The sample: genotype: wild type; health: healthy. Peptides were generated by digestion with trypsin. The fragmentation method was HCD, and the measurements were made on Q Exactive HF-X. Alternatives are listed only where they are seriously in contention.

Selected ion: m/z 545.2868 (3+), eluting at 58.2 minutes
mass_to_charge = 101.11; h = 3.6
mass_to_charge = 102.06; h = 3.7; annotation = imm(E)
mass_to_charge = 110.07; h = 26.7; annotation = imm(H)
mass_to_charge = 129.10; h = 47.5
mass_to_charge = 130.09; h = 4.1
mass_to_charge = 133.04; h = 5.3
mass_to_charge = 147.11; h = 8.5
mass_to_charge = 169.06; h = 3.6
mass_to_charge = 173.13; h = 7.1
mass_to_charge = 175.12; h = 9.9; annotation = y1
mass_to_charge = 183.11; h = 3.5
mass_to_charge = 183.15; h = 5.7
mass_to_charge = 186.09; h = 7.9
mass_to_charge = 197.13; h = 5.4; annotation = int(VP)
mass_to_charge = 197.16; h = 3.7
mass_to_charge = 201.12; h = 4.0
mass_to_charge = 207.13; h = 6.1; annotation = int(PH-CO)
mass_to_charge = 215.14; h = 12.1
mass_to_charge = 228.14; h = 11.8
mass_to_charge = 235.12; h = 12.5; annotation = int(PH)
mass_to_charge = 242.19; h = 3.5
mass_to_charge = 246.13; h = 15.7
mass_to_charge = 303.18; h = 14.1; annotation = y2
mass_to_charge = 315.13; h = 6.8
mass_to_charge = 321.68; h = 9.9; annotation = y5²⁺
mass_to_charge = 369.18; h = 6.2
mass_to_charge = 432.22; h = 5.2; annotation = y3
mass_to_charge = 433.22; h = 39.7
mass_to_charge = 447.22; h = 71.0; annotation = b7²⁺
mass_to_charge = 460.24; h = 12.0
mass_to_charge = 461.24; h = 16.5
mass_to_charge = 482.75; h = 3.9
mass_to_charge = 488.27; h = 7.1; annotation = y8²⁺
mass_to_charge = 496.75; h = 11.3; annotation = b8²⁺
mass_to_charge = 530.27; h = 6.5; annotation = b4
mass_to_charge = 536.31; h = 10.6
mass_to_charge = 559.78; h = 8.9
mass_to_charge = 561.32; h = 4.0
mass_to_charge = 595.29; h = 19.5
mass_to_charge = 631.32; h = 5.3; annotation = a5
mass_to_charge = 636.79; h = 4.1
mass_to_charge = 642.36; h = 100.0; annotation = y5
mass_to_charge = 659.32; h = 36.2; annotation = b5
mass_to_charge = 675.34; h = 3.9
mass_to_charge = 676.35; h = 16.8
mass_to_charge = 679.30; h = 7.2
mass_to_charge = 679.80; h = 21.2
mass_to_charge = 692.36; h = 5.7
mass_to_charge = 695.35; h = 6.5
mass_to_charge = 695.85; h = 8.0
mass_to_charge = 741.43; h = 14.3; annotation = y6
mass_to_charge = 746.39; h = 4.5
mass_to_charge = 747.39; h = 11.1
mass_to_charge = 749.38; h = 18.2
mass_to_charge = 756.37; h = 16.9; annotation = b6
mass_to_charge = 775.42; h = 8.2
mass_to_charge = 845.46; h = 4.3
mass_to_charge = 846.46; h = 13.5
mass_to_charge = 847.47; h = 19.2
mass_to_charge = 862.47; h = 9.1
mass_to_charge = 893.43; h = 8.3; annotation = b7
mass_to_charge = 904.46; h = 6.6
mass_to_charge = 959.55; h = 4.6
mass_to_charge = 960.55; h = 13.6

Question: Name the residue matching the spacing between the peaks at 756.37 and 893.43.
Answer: The gap equals 137.06 and corresponds to histidine (H), which has a residue mass of 137.06.

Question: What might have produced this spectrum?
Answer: RFPEEPHVPLEQR - 99%

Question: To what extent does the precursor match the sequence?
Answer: The calculated m/z equals 545.2864; accordingly, the error equals +0.8 ppm.

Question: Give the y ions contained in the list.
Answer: y1, y2, y3, y5, y6 and y8.

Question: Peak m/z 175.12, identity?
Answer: The ion at m/z 175.12 is y1, corresponding to the last residue (R), charge 1+.